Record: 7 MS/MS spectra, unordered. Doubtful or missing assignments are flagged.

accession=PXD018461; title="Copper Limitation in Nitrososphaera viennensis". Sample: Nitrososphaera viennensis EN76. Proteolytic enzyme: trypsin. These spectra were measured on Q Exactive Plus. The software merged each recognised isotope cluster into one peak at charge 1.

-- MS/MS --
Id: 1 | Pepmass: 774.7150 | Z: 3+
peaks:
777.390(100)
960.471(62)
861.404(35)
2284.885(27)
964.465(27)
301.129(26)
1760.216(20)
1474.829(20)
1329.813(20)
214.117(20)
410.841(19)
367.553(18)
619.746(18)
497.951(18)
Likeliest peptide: RADYVTAWWNVVNWDEVAK
How sure: about even
Explained peaks: 214.12 is internal NV; 301.13 is internal WN; 777.39 is b(7); 861.40 is y(7); 960.47 is y(8)

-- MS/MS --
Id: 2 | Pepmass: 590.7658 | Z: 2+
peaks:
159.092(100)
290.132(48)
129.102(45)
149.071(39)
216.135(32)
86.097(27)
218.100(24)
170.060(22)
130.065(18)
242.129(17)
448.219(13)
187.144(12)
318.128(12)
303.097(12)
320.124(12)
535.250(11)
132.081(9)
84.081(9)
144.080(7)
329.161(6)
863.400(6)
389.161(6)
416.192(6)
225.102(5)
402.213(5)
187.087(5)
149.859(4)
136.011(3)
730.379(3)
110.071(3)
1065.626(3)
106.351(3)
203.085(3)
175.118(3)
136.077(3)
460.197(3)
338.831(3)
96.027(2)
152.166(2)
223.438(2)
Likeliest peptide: WMAAWSKWD
How sure: almost certain
Calculated mass: 1179.5172 Da | Bonds covered: 6 of 8
Explained peaks: 84.08 is immonium K-NH3; 159.09 is immonium W; 290.13 is a(2); 318.13 is b(2); 320.12 is y(2); 329.16 is internal AAW; 389.16 is b(3); 402.21 is internal WSK; 416.19 is internal AAWS; 448.22 is y(3); 460.20 is b(4); 535.25 is y(4); 863.40 is y(7)

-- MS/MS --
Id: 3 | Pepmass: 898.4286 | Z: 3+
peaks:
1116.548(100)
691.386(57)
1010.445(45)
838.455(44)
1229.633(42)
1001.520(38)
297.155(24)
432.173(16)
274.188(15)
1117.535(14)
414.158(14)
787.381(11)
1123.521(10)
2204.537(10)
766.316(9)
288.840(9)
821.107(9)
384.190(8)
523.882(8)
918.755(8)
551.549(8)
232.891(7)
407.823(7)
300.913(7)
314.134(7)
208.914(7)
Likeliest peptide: YAPESMGTIMSPAQIDYFGNVFVR
How sure: highly likely
Calculated mass: 2692.2665 Da | Bonds covered: 6 of 23
Explained peaks: 274.19 is y(2); 297.16 is internal PAQ; 314.13 is internal PES; 384.19 is internal SPAQ; 691.39 is y(6); 838.46 is y(7); 1001.52 is y(8); 1116.55 is y(9); 1229.63 is y(10)

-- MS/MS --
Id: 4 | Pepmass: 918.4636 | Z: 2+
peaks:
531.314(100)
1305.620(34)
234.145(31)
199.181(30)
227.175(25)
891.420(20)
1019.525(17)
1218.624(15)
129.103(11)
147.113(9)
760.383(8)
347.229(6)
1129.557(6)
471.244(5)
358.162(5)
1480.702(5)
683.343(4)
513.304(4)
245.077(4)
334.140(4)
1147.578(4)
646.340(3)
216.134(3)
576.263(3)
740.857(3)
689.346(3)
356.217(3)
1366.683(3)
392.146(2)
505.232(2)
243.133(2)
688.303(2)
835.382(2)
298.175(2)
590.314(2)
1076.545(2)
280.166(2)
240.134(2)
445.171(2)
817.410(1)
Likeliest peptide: LLEDFAQKMNDPSLSK
How sure: almost certain
Calculated mass: 1834.9135 Da | Bonds covered: 13 of 15
Explained peaks: 129.10 is y(1)-H2O; 147.11 is y(1); 199.18 is a(2); 216.13 is y(2)-H2O; 227.18 is b(2); 234.15 is y(2); 243.13 is internal LE; 245.08 is internal ED; 280.17 is internal PSL-H2O; 298.18 is internal PSL; 334.14 is internal DFA; 347.23 is y(3); 356.22 is b(3); 358.16 is internal LED; 392.15 is internal EDF; 471.24 is b(4); 505.23 is internal LEDF; 513.30 is y(5)-H2O; 531.31 is y(5); 646.34 is y(6); 683.34 is y(12)++; 689.35 is b(6); 740.86 is y(13)++; 760.38 is y(7); 817.41 is b(7); 891.42 is y(8); 1019.53 is y(9); 1076.55 is b(9); 1129.56 is y(10)-H2O; 1147.58 is y(10); 1218.62 is y(11); 1305.62 is b(11); 1480.70 is y(13)

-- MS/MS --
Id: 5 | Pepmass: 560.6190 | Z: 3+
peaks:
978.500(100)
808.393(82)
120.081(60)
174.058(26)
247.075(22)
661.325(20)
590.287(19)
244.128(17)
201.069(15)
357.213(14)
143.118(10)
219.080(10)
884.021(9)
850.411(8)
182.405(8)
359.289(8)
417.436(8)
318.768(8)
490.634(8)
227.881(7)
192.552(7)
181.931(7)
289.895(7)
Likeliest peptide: MDSGVLVGIFADDGRK
How sure: highly likely
Calculated mass: 1678.8349 Da | Bonds covered: 5 of 15
Explained peaks: 120.08 is immonium F; 219.08 is a(2); 244.13 is internal SGV; 247.08 is b(2); 357.21 is internal SGVL; 590.29 is y(5); 661.33 is y(6); 808.39 is y(7); 978.50 is y(9)

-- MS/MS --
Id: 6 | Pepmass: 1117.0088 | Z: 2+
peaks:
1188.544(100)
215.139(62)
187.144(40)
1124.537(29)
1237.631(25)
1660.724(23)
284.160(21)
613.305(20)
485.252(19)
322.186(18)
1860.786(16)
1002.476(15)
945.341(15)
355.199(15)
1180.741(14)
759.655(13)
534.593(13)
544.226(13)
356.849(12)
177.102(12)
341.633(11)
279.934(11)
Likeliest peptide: TLSAAEDEDIWM[Oxidation]ELQYFR
How sure: highly likely
Calculated mass: 2232.0045 Da | Bonds covered: 8 of 17
Explained peaks: 187.14 is a(2); 215.14 is b(2); 284.16 is b(3)-H2O; 322.19 is y(2); 355.20 is b(4)-H2O; 485.25 is y(3); 613.31 is y(4); 1002.48 is y(7); 1188.54 is y(8); 1237.63 is y(9)-CH4SO; 1660.72 is y(12); 1860.79 is y(14)

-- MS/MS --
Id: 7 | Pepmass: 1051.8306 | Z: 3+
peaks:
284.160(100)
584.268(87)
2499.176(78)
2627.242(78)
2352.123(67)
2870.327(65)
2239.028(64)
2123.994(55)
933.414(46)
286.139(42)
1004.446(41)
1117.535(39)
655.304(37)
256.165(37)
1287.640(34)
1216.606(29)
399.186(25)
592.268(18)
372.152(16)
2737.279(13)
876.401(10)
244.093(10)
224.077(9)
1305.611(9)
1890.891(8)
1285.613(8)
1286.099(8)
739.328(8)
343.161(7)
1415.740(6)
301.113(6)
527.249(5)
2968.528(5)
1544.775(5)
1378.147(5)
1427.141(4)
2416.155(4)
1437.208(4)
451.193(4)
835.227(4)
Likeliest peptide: [Acetyl]-AAVDQGAFLDSFTDEEKAVLAGHFSNTDR
How sure: almost certain
Calculated mass: 3152.4687 Da | Bonds covered: 17 of 28
Explained peaks: 244.09 is internal DQ; 256.17 is a(3); 284.16 is b(3); 286.14 is internal AVD; 301.11 is internal DQG; 343.16 is internal VDQ; 372.15 is internal DQGA; 399.19 is b(4); 527.25 is b(5); 584.27 is b(6); 592.27 is y(5); 655.30 is b(7); 739.33 is y(6); 876.40 is y(7); 933.41 is y(8); 1004.45 is y(9); 1216.61 is y(11); 1285.61 is y(23)++; 1287.64 is y(12); 1305.61 is y(24)-NH3++; 1378.15 is y(25)++; 1415.74 is y(13); 1427.14 is y(26)-NH3++; 1544.78 is y(14); 2123.99 is y(19); 2239.03 is y(20); 2352.12 is y(21); 2499.18 is y(22); 2627.24 is y(24); 2737.28 is y(25)-H2O; 2870.33 is y(26)